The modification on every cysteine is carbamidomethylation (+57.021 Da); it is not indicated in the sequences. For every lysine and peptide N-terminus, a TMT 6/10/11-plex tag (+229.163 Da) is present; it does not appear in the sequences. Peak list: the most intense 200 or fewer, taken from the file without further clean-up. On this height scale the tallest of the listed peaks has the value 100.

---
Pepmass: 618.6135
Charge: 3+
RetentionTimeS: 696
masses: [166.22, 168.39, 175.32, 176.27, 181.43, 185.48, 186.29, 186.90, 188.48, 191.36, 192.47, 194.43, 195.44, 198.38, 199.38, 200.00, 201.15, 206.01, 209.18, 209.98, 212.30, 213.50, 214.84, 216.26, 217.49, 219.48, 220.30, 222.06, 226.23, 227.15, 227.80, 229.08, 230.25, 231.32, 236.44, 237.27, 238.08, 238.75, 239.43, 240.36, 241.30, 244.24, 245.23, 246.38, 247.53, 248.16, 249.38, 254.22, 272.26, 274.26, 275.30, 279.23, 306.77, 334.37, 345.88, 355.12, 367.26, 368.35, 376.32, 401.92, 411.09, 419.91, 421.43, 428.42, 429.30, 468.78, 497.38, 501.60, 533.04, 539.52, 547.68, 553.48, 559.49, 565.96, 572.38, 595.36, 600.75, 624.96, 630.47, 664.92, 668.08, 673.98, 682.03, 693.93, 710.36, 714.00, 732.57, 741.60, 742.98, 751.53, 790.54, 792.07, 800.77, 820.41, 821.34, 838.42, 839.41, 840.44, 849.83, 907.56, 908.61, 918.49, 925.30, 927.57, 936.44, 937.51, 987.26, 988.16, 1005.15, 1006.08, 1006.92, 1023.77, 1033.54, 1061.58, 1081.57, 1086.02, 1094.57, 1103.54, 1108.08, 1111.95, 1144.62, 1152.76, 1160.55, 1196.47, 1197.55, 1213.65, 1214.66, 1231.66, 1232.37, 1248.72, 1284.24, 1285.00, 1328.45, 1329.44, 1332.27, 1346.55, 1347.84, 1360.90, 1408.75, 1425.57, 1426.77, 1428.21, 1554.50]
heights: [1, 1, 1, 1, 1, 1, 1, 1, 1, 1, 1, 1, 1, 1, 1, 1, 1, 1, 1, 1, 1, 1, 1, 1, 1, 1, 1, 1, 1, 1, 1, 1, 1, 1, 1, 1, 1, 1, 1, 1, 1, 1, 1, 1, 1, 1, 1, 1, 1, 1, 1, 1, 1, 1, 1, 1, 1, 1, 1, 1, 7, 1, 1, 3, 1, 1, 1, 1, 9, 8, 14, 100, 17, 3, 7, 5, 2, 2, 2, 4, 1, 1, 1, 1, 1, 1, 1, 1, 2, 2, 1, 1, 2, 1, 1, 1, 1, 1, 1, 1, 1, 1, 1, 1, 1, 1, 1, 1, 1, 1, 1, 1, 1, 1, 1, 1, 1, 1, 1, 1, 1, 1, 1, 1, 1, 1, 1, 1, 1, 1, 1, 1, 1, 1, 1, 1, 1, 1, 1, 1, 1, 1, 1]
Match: HLDRS[+79.9663]PES[+79.9663]DRPR
P(correct): 90%
PTMs: phosphorylation on S5 and phosphorylation on S8
Molecular formula: C67[13C]4H119N24[15N]O29P2
Precursor error: +0.1 ppm
Bonds covered: 2 of 11
From protein: RNA-binding protein 15 (RBM15, Q96T37)
Position in protein: 652-663
Taxon: Homo sapiens
Order not fixed by the main ion series: H1-D3, R4-D9, R10-R12
Assigned peaks: 428.42 y3, 429.30 y3 13C, 595.36 b3, 664.92 b9-H3PO4++

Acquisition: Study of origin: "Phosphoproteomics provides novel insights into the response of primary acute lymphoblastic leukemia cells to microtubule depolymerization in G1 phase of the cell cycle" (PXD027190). The sample under study is from Homo sapiens. Sample conditions: strain: ALL-5 primary acute lymphoblastic leukemia cells; material: cells (G1 phase, elutriated); health: acute lymphoblastic leukemia; medium: Iscove's Modified Dulbecco's Medium with supplements; extract: phosphopeptide enriched (TiO2 and Fe-NTA). Digestion was done with trypsin. Tandem mass spectra were obtained on Orbitrap Fusion Lumos. Fragment tolerance: 0.5 m/z.